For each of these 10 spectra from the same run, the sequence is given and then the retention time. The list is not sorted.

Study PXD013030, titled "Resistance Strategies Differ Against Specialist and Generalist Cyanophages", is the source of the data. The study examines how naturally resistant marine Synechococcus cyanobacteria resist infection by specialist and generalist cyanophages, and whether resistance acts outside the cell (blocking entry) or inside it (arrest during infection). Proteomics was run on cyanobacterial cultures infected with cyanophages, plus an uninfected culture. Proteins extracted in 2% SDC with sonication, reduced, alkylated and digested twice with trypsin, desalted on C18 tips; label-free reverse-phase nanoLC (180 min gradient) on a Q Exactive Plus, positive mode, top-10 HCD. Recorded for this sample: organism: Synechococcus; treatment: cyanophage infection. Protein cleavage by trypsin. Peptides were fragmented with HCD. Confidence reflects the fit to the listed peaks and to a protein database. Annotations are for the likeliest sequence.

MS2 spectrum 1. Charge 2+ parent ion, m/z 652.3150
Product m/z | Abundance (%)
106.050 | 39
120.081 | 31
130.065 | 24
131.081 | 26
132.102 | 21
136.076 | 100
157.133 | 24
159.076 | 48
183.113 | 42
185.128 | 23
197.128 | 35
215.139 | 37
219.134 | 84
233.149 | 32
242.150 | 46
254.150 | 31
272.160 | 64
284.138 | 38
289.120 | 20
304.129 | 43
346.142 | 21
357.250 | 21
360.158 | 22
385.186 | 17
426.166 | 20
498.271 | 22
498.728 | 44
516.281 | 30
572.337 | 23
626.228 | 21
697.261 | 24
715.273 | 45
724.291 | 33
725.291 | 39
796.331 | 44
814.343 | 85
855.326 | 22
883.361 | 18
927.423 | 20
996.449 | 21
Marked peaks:
106.050: y1
219.134: y2
159.076: b2
715.273: b6
814.343: b7
927.423: b8
272.160: y3-18
304.129: b3-18
697.261: b6-18
796.331: b7-18
996.449: b9-18
131.081: a2
157.133: int(AI-28)
185.128: int(AI)
346.142: int(DMV)
426.166: int(YFD)
120.081: F immonium
136.076: Y immonium
Ranking: {"ASYFDMVISAIS": 0.99}
RT (min): 226.2

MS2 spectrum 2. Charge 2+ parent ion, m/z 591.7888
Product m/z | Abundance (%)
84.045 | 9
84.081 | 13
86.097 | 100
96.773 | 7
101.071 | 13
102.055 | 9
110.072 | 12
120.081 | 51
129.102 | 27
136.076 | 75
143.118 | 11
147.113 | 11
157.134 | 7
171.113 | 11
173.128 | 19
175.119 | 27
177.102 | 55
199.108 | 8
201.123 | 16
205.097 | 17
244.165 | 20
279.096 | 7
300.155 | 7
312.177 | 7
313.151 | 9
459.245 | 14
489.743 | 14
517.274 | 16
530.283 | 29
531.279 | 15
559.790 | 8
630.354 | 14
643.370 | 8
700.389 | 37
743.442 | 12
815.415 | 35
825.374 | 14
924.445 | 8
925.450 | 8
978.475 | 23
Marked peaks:
175.119: y1
312.177: y2
459.245: y3
530.283: y4
643.370: y5
700.389: y6
815.415: y7
978.475: y8
489.743: y8(2+)
205.097: b2
177.102: a2
143.118: int(GL-28)
171.113: int(GL)
279.096: int(YD)
86.097: L/I immonium
110.072: H immonium
120.081: F immonium
136.076: Y immonium
Ranking: {"GFYDGLAFHR": 0.99}
RT (min): 140.7

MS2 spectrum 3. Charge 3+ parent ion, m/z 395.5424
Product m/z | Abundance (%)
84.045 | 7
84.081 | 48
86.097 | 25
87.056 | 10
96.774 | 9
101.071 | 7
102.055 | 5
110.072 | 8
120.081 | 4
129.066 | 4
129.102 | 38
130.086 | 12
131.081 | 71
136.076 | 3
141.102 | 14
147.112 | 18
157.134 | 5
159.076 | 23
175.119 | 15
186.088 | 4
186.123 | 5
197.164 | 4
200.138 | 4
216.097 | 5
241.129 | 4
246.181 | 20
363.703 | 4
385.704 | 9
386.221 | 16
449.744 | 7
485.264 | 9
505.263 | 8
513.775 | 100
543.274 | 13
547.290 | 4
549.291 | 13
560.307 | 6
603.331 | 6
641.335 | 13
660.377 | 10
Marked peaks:
175.119: y1
449.744: y8(2+)
485.264: y9(2+)
513.775: y10(2+)
549.291: y11(2+)
159.076: b2
216.097: b3
641.335: b7
505.263: y10-17(2+)
131.081: a2
101.071: int(AG-28)
129.066: int(AG)
87.056: N immonium
Ranking: {"SAGATRPTGPNR": 0.99}
RT (min): 42.9

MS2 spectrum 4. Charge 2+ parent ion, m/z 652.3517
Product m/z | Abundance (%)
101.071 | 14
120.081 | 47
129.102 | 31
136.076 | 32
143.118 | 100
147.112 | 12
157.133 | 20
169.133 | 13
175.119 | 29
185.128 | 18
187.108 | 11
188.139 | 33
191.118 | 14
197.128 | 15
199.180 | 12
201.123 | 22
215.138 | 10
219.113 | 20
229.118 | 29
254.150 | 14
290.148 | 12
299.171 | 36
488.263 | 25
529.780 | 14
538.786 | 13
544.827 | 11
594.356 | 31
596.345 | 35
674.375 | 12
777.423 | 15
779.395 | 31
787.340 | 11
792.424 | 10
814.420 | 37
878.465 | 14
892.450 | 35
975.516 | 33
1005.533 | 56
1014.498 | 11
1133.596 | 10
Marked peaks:
175.119: y1
777.423: y7
892.450: y8
1005.533: y9
1133.596: y10
299.171: b2
143.118: a1
101.071: Q immonium
120.081: F immonium
Ranking: {"[Carbamidomethyl]-LQLDATFSPVR": 0.85}
RT (min): 154.6

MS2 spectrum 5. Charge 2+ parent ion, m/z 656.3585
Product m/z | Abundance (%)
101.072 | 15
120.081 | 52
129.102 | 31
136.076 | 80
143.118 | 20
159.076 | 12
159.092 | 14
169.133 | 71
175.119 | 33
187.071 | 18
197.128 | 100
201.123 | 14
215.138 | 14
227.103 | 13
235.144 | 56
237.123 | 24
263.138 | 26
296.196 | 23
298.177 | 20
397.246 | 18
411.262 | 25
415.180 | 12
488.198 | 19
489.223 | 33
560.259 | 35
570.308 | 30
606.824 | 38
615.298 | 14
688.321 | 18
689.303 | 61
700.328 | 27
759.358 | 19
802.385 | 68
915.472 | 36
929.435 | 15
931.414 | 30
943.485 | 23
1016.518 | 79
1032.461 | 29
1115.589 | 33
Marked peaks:
175.119: y1
489.223: y4
560.259: y5
689.303: y6
802.385: y7
915.472: y8
1016.518: y9
1115.589: y10
606.824: y11(2+)
197.128: b2
296.196: b3
397.246: b4
169.133: a2
201.123: int(VT)
215.138: int(TL)
298.177: int(PVT)
411.262: int(PVTL)
Ranking: {"VPVTLIEAGPC[Carbamidomethyl]R": 0.99}
RT (min): 133.0

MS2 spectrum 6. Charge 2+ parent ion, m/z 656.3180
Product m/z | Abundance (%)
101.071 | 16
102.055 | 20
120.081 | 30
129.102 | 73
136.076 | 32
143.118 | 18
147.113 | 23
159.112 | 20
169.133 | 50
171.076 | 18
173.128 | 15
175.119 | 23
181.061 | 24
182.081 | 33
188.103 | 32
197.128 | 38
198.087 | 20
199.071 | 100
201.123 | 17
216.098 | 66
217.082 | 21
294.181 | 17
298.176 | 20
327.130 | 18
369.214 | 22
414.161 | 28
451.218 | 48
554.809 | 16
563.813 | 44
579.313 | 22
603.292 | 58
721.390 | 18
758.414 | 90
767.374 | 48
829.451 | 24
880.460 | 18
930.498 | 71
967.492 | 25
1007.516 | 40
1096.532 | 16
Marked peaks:
182.081: y1
451.218: y4
579.313: y5
767.374: y7
880.460: y8
967.492: y9
1096.532: y10
216.098: b2
198.087: b2-18
199.071: b2-17
327.130: b3-18
414.161: b4-18
188.103: a2
102.055: E immonium
136.076: Y immonium
Ranking: {"NTESLGMKPTAY": 0.99}
RT (min): 107.7

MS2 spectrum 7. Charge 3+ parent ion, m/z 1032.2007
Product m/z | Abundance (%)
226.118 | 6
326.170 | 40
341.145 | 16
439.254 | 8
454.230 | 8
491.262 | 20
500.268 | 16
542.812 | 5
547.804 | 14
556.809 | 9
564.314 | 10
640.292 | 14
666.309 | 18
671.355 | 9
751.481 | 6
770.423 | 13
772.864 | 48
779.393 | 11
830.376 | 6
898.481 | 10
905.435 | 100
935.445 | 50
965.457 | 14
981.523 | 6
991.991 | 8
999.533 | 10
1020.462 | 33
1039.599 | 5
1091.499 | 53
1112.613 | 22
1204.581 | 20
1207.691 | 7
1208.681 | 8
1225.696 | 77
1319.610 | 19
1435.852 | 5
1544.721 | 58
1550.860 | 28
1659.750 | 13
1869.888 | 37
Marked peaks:
564.314: y4
905.435: y7
1020.462: y8
1091.499: y9
1204.581: y10
1319.610: y11
1544.721: y13
772.864: y13(2+)
1659.750: y14
830.376: y14(2+)
1869.888: y16
935.445: y16(2+)
991.991: y17(2+)
671.355: b6
770.423: b7
898.481: b8
999.533: b9
500.268: b9(2+)
1112.613: b10
556.809: b10(2+)
1225.696: b11
1550.860: b14
981.523: b9-18
491.262: b9-18(2+)
547.804: b10-18(2+)
1207.691: b11-18
226.118: int(PQ)
326.170: int(PLD)
341.145: int(DPQ)
439.254: int(LPLD)
454.230: int(LDPQ)
640.292: int(PQDIAD)
666.309: int(PLDPQD)
Ranking: {"VSC[Carbamidomethyl]KPVVQTLLPLDPQDIADPEDEIFR": 0.99}
RT (min): 221.5

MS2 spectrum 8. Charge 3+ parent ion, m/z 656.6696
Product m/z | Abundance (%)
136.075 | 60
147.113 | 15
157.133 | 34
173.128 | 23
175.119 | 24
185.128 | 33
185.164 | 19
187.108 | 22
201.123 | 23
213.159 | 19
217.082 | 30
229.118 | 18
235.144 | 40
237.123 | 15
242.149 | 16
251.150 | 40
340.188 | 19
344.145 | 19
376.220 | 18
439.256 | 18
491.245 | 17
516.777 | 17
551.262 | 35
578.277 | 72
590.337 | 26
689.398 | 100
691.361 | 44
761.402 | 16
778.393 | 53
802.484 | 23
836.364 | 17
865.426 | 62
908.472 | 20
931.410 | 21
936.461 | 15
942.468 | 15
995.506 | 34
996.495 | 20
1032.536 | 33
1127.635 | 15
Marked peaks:
147.113: y1
376.220: y3
491.245: y4
578.277: y5
691.361: y6
778.393: y7
865.426: y8
936.461: y9
251.150: b2
689.398: b6
802.484: b7
1032.536: b9
237.123: y4-18(2+)
173.128: int(SL-28)
185.164: int(LV-28)
201.123: int(SL)
213.159: int(LV)
217.082: int(DT)
229.118: int(ID)
340.188: int(PEL)
344.145: int(IDD)
439.256: int(PELV)
Ranking: {"LHPELVIDDASSLSDTQK": 0.99}
RT (min): 147.8

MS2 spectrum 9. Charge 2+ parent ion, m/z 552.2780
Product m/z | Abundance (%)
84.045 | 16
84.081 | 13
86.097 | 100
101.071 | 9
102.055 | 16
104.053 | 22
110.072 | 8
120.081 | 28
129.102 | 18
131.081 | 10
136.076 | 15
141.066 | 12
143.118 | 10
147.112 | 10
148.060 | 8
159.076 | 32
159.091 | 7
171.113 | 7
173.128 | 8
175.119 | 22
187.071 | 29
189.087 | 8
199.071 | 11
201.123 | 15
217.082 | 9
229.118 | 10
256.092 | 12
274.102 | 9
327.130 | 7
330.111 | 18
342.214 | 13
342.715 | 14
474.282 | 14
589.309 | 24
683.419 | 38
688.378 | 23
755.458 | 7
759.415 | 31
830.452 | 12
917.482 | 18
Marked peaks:
175.119: y1
474.282: y3
589.309: y4
688.378: y5
759.415: y6
830.452: y7
917.482: y8
187.071: b2
274.102: b3
256.092: b3-18
327.130: b4-18
159.076: a2
143.118: int(AV-28)
171.113: int(AV)
189.087: int(ES-28)
199.071: int(ES-18)
217.082: int(ES)
84.045: E-18 immonium
86.097: L/I immonium
102.055: E immonium
159.091: W immonium
Ranking: {"GESAAVDWLR": 0.99}
RT (min): 142.2

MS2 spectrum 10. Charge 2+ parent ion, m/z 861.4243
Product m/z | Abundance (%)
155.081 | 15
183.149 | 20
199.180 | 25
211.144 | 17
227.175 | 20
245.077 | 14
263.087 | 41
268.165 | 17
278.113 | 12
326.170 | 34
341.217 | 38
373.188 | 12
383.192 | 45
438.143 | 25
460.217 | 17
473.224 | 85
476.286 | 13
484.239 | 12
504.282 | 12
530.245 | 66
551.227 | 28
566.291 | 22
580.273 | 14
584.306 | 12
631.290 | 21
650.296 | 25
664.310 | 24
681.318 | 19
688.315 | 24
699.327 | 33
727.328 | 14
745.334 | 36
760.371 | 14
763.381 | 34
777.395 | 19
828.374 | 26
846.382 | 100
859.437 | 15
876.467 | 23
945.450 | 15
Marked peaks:
263.087: y2
473.224: y4
530.245: y5
631.290: y6
688.315: y7
745.334: y8
846.382: y9
945.450: y10
227.175: b2
341.217: b3
504.282: b4
664.310: b5
777.395: b6
876.467: b7
245.077: y2-18
727.328: y8-18
828.374: y9-18
760.371: b6-17
859.437: b7-17
199.180: a2
476.286: a4
155.081: int(GP)
183.149: int(PL-28)
211.144: int(PL)
268.165: int(GPL)
278.113: int(NY)
326.170: int(PLD)
373.188: int(C[Carbamidomethyl]LV)
383.192: int(GPLD)
438.143: int(NYC[Carbamidomethyl])
551.227: int(INYC[Carbamidomethyl])
Ranking: {"LINYC[Carbamidomethyl]LVTGGTGPLDE": 0.99}
RT (min): 187.7